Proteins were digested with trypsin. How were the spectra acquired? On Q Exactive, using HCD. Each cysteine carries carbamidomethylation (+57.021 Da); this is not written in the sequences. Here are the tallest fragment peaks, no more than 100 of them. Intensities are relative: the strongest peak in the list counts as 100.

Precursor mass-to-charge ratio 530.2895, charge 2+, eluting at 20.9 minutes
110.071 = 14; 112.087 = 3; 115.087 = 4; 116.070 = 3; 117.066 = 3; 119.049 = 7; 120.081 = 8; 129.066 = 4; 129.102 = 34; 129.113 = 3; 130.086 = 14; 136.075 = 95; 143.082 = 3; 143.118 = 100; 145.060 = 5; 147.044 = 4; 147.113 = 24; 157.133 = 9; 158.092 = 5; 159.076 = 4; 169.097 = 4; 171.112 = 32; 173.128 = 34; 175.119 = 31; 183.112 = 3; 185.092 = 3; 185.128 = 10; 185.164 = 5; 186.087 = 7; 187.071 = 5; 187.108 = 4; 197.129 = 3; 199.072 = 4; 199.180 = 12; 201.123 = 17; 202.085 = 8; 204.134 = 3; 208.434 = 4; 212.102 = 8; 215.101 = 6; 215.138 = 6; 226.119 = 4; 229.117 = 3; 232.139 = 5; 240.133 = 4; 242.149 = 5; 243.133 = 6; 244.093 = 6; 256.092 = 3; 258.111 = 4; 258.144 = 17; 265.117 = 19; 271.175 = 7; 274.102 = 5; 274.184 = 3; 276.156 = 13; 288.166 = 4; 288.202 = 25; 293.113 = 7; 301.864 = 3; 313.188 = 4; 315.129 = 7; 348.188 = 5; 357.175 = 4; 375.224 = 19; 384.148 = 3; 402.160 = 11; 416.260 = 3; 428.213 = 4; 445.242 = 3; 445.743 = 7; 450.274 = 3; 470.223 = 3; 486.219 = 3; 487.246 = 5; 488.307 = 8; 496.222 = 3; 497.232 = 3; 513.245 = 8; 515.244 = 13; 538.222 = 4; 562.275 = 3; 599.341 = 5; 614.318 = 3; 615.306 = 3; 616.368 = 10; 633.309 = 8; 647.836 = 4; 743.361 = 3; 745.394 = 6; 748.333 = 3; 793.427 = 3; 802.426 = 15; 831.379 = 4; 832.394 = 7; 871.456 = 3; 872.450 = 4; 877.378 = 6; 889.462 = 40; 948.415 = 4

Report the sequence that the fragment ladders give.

The precursor at m/z 530.2895 with charge 2+ has a neutral mass of 1058.564 Da.

From the C-terminus, the y series, with water plus one proton (19.018) as its origin:
y1 147.113: +128.095 = K
y2 276.156: +129.043 = E
y3 375.224: +99.068 = V
y4 488.307: +113.083 = L/I
y5 616.368: +128.061 = Q
y7 802.426: +186.058 = maybe A + D, or E + G; order not shown
y8 889.462: +87.036 = S
From the end of the y ladder to the whole peptide (MH+): 170.11 = maybe A + V, or G + L/I; order not shown

Reading the b ions from the N-terminus, with a proton (1.007) as the start:
b2 171.112: +170.105 = maybe A + V, or G + L/I; order not shown
b3 258.144: +87.032 = S

The steps fix <gap 170.105>S<gap 186.058>QLVEK, where a mass stands for residues that they leave open. Each L may be isoleucine.

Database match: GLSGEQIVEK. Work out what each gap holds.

The gap of 170.105 is GL, calculated 170.106.
The gap of 186.058 is GE, calculated 186.064.
Peptide mass: 1058.561 Da (calculated).

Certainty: high, 99%
Fragment ions: y1-H2O 129.102, y1-NH3 130.086, a2 143.118, y1 147.113, b2 171.112, b3-H2O 240.133, int SGE-H2O 256.092, b3 258.144, int SGE 274.102, y2 276.156, int GEQ 315.129, y3 375.224, int SGEQ 402.160, int GEQI 428.213, y4 488.307, y5-NH3 599.341, y5 616.368, y7 802.426, y8-H2O 871.456, y8 889.462